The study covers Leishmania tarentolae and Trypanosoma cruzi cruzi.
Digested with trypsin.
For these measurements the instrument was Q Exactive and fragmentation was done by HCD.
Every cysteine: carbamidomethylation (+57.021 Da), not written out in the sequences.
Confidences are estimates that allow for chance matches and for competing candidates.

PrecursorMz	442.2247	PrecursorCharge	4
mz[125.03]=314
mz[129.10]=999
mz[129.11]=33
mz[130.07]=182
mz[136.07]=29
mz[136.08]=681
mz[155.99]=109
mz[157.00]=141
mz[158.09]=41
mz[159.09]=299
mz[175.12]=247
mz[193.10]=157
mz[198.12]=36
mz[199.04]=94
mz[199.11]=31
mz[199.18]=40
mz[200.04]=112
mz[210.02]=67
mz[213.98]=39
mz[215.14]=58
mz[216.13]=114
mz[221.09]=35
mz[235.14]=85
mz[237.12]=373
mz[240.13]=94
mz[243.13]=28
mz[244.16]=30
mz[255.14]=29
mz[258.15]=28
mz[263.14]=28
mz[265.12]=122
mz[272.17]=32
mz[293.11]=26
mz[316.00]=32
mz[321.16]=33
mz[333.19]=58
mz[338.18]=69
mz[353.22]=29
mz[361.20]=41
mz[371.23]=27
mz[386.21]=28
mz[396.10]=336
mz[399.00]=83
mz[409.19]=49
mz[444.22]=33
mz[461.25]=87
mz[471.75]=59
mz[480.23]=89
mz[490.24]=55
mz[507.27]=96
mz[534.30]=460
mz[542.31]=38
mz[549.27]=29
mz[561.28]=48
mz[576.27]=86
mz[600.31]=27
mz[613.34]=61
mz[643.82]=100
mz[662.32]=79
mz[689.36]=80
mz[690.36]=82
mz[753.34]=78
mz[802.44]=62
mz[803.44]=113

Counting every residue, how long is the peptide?
Peptide length = 14 residues.

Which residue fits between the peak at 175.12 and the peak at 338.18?
They sit 163.06 apart, and that matches tyrosine (Y) (residue mass 163.06).

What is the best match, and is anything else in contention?
SKTYSWAHRDPVYR
Est. probability: 99%

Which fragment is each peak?
m/z 129.11: imm(R)
m/z 136.08: imm(Y)
m/z 158.09: y1-NH3
m/z 159.09: b3²⁺
m/z 175.12: y1
m/z 198.12: b2-H2O
m/z 199.11: b2-NH3
m/z 216.13: b2
m/z 321.16: b8³⁺
m/z 338.18: y2
m/z 409.19: internal HRD
m/z 471.75: y7²⁺
m/z 480.23: internal AHRD
m/z 507.27: y8²⁺
m/z 534.30: y4
m/z 549.27: b5-H2O
m/z 600.31: y9²⁺
m/z 643.82: y10²⁺
Probable co-eluting peptide: VYEKLLDQSAR/3 at m/z 441.24, with b2 263.14, y3 333.19, y4 461.25, y5 576.27, y6 689.36, y7 802.44